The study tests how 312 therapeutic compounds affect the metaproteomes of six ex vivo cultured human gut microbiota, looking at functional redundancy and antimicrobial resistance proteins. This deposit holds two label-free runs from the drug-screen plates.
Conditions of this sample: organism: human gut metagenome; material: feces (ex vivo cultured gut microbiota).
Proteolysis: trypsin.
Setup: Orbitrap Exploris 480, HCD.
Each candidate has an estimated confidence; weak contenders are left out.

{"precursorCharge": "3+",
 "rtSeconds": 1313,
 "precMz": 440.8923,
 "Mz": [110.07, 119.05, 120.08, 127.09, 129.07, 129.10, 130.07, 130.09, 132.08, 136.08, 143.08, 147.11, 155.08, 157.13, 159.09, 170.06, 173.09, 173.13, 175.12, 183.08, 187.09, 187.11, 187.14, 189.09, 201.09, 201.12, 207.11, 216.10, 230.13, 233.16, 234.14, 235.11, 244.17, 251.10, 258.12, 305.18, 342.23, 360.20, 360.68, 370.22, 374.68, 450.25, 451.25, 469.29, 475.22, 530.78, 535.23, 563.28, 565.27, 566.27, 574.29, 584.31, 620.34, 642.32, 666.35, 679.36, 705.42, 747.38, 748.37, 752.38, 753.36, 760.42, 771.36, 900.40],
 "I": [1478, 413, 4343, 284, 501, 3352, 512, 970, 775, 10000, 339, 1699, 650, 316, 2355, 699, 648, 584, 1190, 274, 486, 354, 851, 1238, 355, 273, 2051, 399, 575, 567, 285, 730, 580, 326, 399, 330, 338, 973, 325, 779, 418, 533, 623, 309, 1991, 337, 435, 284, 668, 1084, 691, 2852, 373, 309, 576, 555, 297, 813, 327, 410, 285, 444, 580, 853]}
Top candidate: RGGVVDYVDANR
Posterior probability: 0.99
Chemical formula: C55H89N19O19 | Cleavages seen: 7 of 11 | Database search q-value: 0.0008 | Precursor neutral mass: 1319.655 Da
Peak annotations: immonium Y at 136.08 | y1 at 175.12 | a4 at 342.23 | y3 at 360.20 | b4 at 370.22 | b5 at 469.29 | y4 at 475.22 | b11-NH3++ at 565.27 | b6 at 584.31 | b7 at 747.38
Probably mixed in: YAWEEAEHASK/3 at m/z 440.87, with y1 at 147.11 | y2 at 234.14 | b2 at 235.11 | y3 at 305.18 | y6 at 642.32 | y7 at 771.36 | y8 at 900.40